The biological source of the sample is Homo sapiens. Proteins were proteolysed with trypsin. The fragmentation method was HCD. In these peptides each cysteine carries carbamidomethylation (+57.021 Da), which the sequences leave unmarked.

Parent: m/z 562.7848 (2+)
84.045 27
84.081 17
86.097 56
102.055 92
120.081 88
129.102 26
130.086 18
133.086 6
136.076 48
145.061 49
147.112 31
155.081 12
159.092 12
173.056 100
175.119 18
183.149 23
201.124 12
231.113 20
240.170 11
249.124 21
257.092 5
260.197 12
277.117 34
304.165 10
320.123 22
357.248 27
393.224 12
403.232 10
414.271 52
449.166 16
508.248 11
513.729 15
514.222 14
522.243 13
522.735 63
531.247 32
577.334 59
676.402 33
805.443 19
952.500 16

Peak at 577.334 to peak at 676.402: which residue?
The match is valine (V): gap 99.068, residue mass 99.068.

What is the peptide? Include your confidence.
[Carbamyl]-EFEVYGPIK
Estimated probability: 99%

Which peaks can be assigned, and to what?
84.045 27 imm E-H2O
84.081 17 imm K-NH3
86.097 56 imm L/I
102.055 92 imm E
120.081 88 imm F
129.102 26 y1-H2O+
130.086 18 y1-NH3+
133.086 6 n/a
136.076 48 imm Y
145.061 49 a1+
147.112 31 y1+
155.081 12 GP internal
159.092 12 n/a
173.056 100 b1+
175.119 18 n/a
183.149 23 n/a
201.124 12 n/a
231.113 20 n/a
240.170 11 n/a
249.124 21 FE-CO internal
257.092 5 n/a
260.197 12 y2+
277.117 34 FE internal
304.165 10 n/a
320.123 22 b2+
357.248 27 y3+
393.224 12 n/a
403.232 10 n/a
414.271 52 y4+
449.166 16 b3+
508.248 11 n/a
513.729 15 n/a
514.222 14 n/a
522.243 13 n/a
522.735 63 n/a
531.247 32 n/a
577.334 59 y5+
676.402 33 y6+
805.443 19 y7+
952.500 16 n/a

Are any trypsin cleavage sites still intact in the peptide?
Missed cleavages: none.

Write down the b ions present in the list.
b1, b2 and b3.